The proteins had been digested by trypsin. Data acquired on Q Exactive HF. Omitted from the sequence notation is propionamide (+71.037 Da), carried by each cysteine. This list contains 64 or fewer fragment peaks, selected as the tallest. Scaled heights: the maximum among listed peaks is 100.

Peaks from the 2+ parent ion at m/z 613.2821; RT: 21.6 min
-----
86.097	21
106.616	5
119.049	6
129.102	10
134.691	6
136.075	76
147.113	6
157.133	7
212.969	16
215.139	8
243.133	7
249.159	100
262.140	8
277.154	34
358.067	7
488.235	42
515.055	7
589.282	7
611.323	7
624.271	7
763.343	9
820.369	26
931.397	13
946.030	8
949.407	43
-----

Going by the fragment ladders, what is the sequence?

Precursor at m/z 613.2821 and 2+, hence neutral mass 1224.550 Da.

From a start of water plus a proton (19.018), the y ions read from the C-terminal end:
y1 147.113: +128.095 = K
y2 262.140: +115.027 = D
y4 488.235: +226.095 = a mass that would fit E + P
y5 589.282: +101.047 = T
y ion 763.343: +174.061 = a mass that would fit C(+71.04), or S + S
y ion 820.369: +57.026 = G
y ion 949.407: +129.038 = E
Last y -> MH+ (whole peptide): 276.15 = a mass that would fit L/I + Y

Together the steps give [gap 276.15]EG[gap 174.061]T[gap 226.095]DK, with each open stretch written as its mass.

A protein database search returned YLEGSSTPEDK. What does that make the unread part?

The gap of 276.15 is YL, calculated 276.147.
The gap of 174.061 is SS, calculated 174.064.
The gap of 226.095 is PE, calculated 226.095.
Whole peptide: calculated 1224.551 Da, measured 1224.550.

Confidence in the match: 99%
Peak labels:
  86.097 Imm-L/I
  129.102 y1-18
  136.075 Imm-Y
  147.113 y1
  215.139 int(LE-28)
  243.133 int(LE)
  249.159 a2
  262.140 y2
  277.154 b2
  488.235 y4
  589.282 y5
  763.343 y7
  820.369 y8
  931.397 y9-18
  949.407 y9